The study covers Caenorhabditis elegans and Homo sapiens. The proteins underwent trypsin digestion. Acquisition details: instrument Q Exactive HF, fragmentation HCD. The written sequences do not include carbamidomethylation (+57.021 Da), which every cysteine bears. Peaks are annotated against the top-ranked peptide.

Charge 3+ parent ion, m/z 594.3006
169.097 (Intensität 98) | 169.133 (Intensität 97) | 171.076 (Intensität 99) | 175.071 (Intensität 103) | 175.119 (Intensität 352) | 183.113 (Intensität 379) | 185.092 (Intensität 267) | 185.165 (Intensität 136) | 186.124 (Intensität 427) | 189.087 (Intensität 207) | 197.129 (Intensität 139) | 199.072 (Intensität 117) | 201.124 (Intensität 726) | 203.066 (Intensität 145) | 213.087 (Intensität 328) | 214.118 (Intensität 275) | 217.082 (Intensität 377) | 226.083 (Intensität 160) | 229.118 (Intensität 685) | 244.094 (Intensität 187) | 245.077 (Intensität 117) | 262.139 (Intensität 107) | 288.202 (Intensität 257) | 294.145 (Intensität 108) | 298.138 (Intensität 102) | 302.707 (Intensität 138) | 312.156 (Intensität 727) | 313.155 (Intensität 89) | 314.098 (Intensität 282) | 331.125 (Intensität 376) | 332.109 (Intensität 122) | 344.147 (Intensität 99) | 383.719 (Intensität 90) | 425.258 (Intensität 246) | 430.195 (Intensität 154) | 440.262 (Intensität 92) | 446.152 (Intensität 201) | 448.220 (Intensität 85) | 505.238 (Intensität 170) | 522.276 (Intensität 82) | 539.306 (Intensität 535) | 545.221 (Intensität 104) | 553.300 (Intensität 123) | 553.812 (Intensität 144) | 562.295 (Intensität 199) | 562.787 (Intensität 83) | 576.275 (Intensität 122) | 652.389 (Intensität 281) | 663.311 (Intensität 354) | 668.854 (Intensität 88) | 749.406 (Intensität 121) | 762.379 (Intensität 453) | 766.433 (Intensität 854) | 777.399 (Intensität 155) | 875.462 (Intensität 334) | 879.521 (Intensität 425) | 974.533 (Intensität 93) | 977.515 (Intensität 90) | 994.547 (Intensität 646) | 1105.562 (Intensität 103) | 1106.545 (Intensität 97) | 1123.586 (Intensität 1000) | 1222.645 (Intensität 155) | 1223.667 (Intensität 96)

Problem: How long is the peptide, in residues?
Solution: Its length is 15 residues.

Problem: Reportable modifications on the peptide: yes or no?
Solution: No, there is none to report.

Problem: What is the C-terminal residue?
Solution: R = arginine.

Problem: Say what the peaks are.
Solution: [(175.071, "internal DS-CO"), (175.119, "y1"), (186.124, "internal NV-CO"), (189.087, "internal SE-CO"), (199.072, "internal SE-H2O"), (201.124, "a2"), (203.066, "internal DS"), (214.118, "internal NV"), (217.082, "internal SE"), (226.083, "internal EN-H2O"), (229.118, "b2"), (244.094, "internal EN"), (245.077, "internal ED"), (288.202, "y2"), (298.138, "b3-H2O"), (314.098, "internal DSE-H2O"), (331.125, "internal SEN"), (332.109, "internal DSE"), (344.147, "internal VED"), (383.719, "y6++"), (425.258, "y3"), (430.195, "internal SENV"), (440.262, "y7++"), (446.152, "internal DSEN"), (522.276, "y4-NH3"), (539.306, "y4"), (553.300, "y9-H2O++"), (562.295, "y9++"), (652.389, "y5"), (668.854, "y11++"), (749.406, "y6-NH3"), (766.433, "y6"), (879.521, "y7"), (977.515, "y8-NH3"), (994.547, "y8"), (1105.562, "y9-H2O"), (1106.545, "y9-NH3"), (1123.586, "y9"), (1222.645, "y10")]

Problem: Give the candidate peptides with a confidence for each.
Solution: IDSENVEDINLNHLR
Certainty: 0.99
Apparently also in the isolation window: DPVIVSAGWDK (2+, m/z 593.81): b2 213.087, y2 262.139, b3 312.156, y3 448.220, y4 505.238, y5 576.275, y6 663.311, y7 762.379, y8 875.462, y9 974.533